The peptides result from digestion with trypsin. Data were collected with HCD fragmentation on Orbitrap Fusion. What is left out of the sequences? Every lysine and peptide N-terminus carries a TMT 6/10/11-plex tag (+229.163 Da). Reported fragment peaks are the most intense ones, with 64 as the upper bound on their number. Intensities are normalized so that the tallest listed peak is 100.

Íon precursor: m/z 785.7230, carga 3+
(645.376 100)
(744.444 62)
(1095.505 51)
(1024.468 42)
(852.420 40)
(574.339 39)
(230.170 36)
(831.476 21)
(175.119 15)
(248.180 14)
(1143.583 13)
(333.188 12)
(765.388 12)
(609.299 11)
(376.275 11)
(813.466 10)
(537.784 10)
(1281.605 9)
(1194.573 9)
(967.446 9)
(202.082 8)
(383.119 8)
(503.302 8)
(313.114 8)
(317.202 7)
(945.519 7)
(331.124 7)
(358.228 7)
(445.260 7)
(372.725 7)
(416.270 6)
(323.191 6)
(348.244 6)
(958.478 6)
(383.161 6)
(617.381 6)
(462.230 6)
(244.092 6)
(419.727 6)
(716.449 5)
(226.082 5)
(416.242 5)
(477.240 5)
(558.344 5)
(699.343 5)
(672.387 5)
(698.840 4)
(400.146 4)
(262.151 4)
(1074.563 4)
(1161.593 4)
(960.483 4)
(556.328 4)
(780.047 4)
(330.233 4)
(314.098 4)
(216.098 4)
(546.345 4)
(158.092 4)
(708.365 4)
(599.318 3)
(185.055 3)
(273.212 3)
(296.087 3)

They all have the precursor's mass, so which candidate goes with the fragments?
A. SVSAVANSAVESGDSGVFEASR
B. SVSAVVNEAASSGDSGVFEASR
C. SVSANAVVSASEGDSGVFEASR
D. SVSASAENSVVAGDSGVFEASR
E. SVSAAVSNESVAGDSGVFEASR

E
Series b and y, matched ions: 16 for A, 14 for B, 14 for C, 17 for D and 23 for E.

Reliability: confident
Identified fragments:
m/z 645.376: b5
m/z 744.444: b6
m/z 1095.505: y11
m/z 1024.468: y10
m/z 852.420: y8
m/z 574.339: b4
m/z 230.170: intact tag
m/z 831.476: b7
m/z 175.119: y1
m/z 1143.583: b10-18
m/z 333.188: y3
m/z 765.388: y7
m/z 609.299: y5
m/z 813.466: b7-18
m/z 1281.605: y13
m/z 1194.573: y12
m/z 967.446: y9
m/z 202.082: internal SN
m/z 503.302: b3
m/z 313.114: internal SNE-18
m/z 317.202: b1
m/z 945.519: b8
m/z 331.124: internal SNE
m/z 416.270: b2
m/z 617.381: a5
m/z 462.230: y4
m/z 244.092: internal NE
m/z 716.449: a6
m/z 226.082: internal NE-18
m/z 262.151: y2
m/z 1074.563: b9
m/z 1161.593: b10
m/z 556.328: b4-18
m/z 780.047: prec-17(3+)
m/z 216.098: internal NE-28
m/z 546.345: a4
m/z 158.092: y1-17
m/z 708.365: y6